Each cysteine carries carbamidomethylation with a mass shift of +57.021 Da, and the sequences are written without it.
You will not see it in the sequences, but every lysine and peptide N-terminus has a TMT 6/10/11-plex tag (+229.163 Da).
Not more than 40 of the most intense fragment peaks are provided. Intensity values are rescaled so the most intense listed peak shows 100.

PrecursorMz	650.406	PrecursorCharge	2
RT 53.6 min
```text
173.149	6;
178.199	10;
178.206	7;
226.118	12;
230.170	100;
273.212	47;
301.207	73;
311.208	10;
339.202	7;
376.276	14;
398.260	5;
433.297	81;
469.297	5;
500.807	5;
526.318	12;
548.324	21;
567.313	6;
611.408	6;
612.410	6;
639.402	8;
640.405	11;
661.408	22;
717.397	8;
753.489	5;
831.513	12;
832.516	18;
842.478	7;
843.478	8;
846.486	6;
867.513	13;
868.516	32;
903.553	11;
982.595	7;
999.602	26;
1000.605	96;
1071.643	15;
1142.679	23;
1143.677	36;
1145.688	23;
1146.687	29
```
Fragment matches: PAG internal = 226.118, intact tag = 230.170, a1 = 273.212, b1 = 301.207, PAGI internal = 339.202, y1 = 376.276, b2 = 398.260, y2 = 433.297, b3 = 469.297, b4 = 526.318, y3 = 548.324, PAGILN(deam) internal = 567.313, a5 = 611.408, b5 = 639.402, y4 = 661.408, y6 = 831.513, b7 = 867.513, y8 = 999.602
Peptide matches:
* APAGILN(deam)GK (near certain, 99%)
Modifications: deamidation on N7
Formula: C53[13C]8H104N12[15N]2O16
Monoisotopic mass: 1298.7964 Da
Bond coverage: 8 of 8
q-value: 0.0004
From protein: C-1-tetrahydrofolate synthase, cytoplasmic (Mthfd1, Q922D8)
Neutral mass: 1298.797 Da
Order not shown by the fragments: none

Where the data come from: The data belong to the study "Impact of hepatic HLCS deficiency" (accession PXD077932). The sample was taken from Mus musculus. Recorded for this sample: run type: fraction series; material: liver; genotype: Hlcs floxed; time: 24 h fasted; tmt mix: eGFP-injected control and iCre-injected Hlcs liver knockout; fraction: 8. The proteins were cleaved with trypsin. Instrument used: Orbitrap Fusion Lumos. Fragmentation used: HCD.